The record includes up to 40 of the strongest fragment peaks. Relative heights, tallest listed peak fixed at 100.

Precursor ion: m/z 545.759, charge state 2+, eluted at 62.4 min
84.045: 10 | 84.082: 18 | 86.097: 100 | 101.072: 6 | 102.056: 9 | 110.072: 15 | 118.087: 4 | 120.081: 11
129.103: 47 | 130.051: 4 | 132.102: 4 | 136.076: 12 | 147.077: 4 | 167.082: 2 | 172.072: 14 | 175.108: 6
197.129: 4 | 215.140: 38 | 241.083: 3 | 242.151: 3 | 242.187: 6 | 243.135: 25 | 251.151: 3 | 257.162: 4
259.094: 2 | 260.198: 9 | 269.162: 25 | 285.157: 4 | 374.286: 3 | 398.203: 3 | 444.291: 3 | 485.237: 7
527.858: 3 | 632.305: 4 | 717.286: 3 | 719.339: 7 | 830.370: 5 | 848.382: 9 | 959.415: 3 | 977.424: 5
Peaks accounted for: 84.05 (imm E-H2O), 86.10 (imm L/I), 102.06 (imm E), 110.07 (imm H), 120.08 (imm F), 132.10 (y1), 215.14 (a2), 241.08 (int. EE-H2O), 243.14 (b2), 251.15 (y2-H2O), 259.09 (int. EE), 269.16 (y2), 398.20 (y3), 485.24 (y4), 632.31 (y5), 719.34 (y6), 830.37 (y7-H2O), 848.38 (y7), 959.42 (b8), 977.42 (y8)
Peptide call: IEESFSEHL - 99%
Chemical formula: C48H71N11O18; Explained intensity: 65%; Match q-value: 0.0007; Organism: Homo sapiens; Precursor neutral mass: 1089.503 Da

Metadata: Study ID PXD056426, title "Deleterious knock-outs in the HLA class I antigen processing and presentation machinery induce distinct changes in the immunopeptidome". Taxon: Homo sapiens. Experimental condition: strain: HAP1; material: cultured cells; extract: HLA class I immunopeptides (W6/32 immunoprecipitation). The peptides under study were measured in the absence of a protease digestion step. Acquired on Q Exactive HF with HCD.